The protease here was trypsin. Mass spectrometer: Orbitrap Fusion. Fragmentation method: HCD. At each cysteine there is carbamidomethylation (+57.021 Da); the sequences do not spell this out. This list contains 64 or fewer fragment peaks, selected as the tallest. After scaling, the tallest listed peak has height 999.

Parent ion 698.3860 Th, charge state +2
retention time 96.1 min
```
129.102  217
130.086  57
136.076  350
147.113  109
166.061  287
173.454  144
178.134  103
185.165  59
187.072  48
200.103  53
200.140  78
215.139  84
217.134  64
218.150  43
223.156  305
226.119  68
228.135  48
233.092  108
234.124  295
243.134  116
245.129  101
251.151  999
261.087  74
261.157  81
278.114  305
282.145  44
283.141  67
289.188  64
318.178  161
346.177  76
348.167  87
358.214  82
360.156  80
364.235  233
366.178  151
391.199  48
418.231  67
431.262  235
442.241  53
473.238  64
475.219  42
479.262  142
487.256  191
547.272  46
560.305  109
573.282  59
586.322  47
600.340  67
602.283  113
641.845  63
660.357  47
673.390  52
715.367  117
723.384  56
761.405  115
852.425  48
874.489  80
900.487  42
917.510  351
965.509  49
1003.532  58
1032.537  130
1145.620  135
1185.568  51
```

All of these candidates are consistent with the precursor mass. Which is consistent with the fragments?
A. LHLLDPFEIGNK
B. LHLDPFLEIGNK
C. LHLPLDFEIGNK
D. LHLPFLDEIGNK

(B)
Matched b and y ion counts: 11 for A, 15 for B, 11 for C and 11 for D.

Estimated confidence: very strong
Assigned peaks: 129.102 y1-H2O+ | 130.086 y1-NH3+ | 147.113 y1+ | 215.139 internal LE-CO | 217.134 internal PF-CO | 223.156 a2+ | 243.134 internal LE | 245.129 internal PF | 251.151 b2+ | 261.157 y2+ | 318.178 y3+ | 358.214 internal PFL | 360.156 internal DPF | 364.235 b3+ | 366.178 internal HLD | 431.262 y4+ | 473.238 internal LDPF | 479.262 b4+ | 487.256 internal PFLE | 560.305 y5+ | 600.340 internal PFLEI | 641.845 y11++ | 673.390 y6+ | 723.384 b6+ | 900.487 y8-NH3+ | 917.510 y8+ | 965.509 b8+ | 1032.537 y9+ | 1145.620 y10+